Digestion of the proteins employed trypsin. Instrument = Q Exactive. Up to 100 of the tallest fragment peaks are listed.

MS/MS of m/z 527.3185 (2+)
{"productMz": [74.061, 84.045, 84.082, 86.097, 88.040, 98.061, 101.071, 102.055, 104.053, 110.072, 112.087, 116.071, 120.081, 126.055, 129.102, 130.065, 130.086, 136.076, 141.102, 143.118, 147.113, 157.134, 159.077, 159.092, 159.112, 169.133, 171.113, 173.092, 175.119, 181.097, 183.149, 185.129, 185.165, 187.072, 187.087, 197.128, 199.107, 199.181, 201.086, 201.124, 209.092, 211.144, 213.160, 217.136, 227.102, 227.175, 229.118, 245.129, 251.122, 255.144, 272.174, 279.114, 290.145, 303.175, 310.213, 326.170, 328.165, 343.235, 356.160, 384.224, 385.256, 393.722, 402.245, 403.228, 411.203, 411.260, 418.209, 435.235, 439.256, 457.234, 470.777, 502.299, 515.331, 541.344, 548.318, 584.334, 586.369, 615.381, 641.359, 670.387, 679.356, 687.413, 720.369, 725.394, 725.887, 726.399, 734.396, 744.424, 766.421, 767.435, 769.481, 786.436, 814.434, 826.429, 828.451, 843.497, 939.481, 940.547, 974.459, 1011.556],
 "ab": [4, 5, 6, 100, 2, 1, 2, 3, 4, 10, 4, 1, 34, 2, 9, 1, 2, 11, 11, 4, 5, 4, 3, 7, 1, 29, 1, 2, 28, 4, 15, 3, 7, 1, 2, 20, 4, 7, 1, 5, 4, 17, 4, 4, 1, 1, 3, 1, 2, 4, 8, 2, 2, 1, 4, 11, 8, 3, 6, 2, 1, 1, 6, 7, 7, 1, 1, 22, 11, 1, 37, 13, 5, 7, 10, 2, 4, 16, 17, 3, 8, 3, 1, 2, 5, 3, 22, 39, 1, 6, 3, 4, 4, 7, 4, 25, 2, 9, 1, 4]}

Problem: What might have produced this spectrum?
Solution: LPVEIVIDR
How sure: high, 99%

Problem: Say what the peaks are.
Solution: {"immonium E-H2O": 84.045, "immonium L/I": 86.097, "immonium D": 88.040, "immonium E": 102.055, "immonium R-NH3": 112.087, "PV-CO internal": 169.133, "y1": 175.119, "a2": 183.149, "IV-CO internal": 185.165, "PV internal": 197.128, "VE-CO internal": 201.124, "b2": 211.144, "IV internal": 213.160, "VE internal": 229.118, "y2": 290.145, "b3": 310.213, "PVE internal": 326.170, "y3": 403.228, "a4": 411.260, "b4": 439.256, "y8++": 470.777, "y4": 502.299, "y5": 615.381, "y6": 744.424, "y7": 843.497, "y8": 940.547}

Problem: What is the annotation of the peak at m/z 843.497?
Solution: At m/z 843.497 the ion is y7, which denotes the last 7 residues (VEIVIDR), charge 1+.

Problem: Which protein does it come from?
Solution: Type IV pilus biogenesis protein PilP (F7D13_16200, A0ABX6EMA0, Methylocystis rosea), residues 22 to 30; it is shared, with other genes numbering 1.